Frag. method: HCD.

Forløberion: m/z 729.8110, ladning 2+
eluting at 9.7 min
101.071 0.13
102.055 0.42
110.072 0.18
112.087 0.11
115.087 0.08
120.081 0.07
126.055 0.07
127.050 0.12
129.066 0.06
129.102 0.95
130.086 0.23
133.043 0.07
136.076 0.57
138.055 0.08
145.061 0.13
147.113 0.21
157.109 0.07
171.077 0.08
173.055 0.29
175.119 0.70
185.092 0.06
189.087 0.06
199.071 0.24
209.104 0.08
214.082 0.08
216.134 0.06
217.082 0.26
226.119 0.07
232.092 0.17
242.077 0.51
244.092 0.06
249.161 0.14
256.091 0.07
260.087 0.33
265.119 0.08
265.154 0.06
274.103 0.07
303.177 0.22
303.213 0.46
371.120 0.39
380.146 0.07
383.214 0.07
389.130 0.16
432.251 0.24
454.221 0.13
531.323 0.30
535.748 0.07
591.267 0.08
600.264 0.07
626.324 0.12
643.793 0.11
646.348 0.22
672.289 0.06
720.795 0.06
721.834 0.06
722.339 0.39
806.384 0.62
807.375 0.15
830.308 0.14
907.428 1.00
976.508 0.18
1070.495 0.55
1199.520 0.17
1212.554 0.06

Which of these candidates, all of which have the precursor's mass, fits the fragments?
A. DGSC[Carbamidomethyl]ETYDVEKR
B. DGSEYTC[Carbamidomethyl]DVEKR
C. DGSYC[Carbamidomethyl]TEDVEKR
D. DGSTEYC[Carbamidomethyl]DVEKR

B. The matched b and y ions number 11 for A, 17 for B, 11 for C and 12 for D.

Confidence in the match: 99%
Peak annotations: imm. E at 102.055 | imm. R-NH3 at 112.087 | imm. C(cam) at 133.043 | imm. Y at 136.076 | a2 at 145.061 | y1-H2O at 157.109 | b2 at 173.055 | y1 at 175.119 | internal-SE-CO at 189.087 | internal-SE-H2O at 199.071 | internal-SE at 217.082 | a3 at 232.092 | b3-H2O at 242.077 | internal-GSE-H2O at 256.091 | b3 at 260.087 | internal-YT at 265.119 | internal-GSE at 274.103 | y2 at 303.213 | b4-H2O at 371.120 | internal-SEY at 380.146 | b4 at 389.130 | y3 at 432.251 | y7++ at 454.221 | y4 at 531.323 | y8++ at 535.748 | y9-H2O++ at 591.267 | y9++ at 600.264 | y10++ at 643.793 | y5 at 646.348 | y11++ at 672.289 | precursor-H2O++ at 720.795 | y6 at 806.384 | y7 at 907.428 | y8 at 1070.495 | y9 at 1199.520